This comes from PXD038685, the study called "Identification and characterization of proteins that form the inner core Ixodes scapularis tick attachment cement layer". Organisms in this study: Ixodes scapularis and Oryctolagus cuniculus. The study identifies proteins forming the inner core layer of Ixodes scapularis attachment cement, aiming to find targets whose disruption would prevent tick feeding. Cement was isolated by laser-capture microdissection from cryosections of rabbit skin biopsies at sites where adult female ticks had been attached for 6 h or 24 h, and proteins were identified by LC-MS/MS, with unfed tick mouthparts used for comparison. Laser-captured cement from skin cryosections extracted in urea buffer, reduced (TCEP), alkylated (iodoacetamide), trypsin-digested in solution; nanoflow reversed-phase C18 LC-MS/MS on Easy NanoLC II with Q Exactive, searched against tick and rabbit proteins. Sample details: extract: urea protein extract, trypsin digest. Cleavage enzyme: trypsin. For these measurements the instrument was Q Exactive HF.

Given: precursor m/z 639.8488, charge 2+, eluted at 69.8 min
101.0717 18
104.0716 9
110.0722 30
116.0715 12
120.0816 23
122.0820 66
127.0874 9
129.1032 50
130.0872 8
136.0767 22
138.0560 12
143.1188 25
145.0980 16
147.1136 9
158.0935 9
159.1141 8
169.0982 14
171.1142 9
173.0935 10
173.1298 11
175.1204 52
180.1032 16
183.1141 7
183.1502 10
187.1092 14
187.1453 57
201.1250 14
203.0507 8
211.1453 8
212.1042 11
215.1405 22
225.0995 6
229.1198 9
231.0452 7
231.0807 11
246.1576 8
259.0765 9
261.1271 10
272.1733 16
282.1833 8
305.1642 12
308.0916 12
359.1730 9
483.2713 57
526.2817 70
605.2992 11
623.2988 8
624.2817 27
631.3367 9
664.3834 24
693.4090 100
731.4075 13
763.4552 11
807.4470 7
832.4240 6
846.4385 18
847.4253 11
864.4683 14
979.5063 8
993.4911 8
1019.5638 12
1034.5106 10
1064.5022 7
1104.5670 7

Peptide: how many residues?
Its length is 12 residues.

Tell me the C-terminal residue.
R, that is, arginine.

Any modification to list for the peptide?
No, nothing to report.

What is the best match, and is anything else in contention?
VSLDGNPLPNPR
Confidence: 0.99

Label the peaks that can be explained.
* 158.0935 = y1-NH3
* 159.1141 = a2
* 169.0982 = b2-H2O
* 175.1204 = y1
* 187.1092 = b2
* 272.1733 = y2
* 282.1833 = b3-H2O
* 483.2713 = y4
* 631.3367 = p-NH3^2
* 693.4090 = y6
* 807.4470 = y7
* 864.4683 = y8
* 979.5063 = y9
* 1104.5670 = b11

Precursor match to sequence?
The calculated value is m/z 639.8437, and the resulting error is +8.0 ppm.